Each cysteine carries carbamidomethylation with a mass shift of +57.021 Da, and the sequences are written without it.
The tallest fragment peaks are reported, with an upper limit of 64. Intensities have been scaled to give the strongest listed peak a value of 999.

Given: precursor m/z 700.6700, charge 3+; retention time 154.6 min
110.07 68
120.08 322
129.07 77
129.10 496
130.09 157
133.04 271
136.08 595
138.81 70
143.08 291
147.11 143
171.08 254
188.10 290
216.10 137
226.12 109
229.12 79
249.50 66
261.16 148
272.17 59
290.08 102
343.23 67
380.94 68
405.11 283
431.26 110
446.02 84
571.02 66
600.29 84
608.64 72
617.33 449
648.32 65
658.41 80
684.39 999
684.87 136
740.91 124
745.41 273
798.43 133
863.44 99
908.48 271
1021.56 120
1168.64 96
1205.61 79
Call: NTCEDIAQFLYKGEGLNK, very likely, 90%
Elemental formula: C91H142N24O31S
Monoisotopic mass: 2098.9994 Da
Share of listed intensity explained: 63%
Backbone bonds with an ion: 11 of 17
Protein match: Cytohesin-1 (CYTH1, Q15438)
Position in protein: 92-109
Species: Homo sapiens
Precursor neutral mass: 2098.988 Da
Residues the ladder does not order: N1-T2, C3-E4, I6-Q8, G13-E14, G15-L16
Ion assignments:
- immonium Y, 136.08
- y1-H2O, 129.10
- y6, 617.33
- immonium F, 120.08
- a2, 188.10
- int(CED), 405.11
- y7, 745.41
- immonium C(cam), 133.04
- y8, 908.48
- y1-NH3, 130.09
- y2, 261.16
- y1, 147.11
- b2, 216.10
- y14++, 798.43
- y13++, 740.91
- y9, 1021.56
- y4, 431.26
- int(CE), 290.08
- y10, 1168.64
- y6-NH3, 600.29
- int(DI), 229.12

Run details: In terms of species, the sample is from Homo sapiens. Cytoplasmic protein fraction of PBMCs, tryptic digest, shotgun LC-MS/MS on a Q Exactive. Sample conditions: material: peripheral blood mononuclear cells; treatment: inflammatory stimulation plus dexamethasone; extract: cytoplasmic proteins. Proteolysis was carried out with trypsin. How were the ions fragmented? By HCD.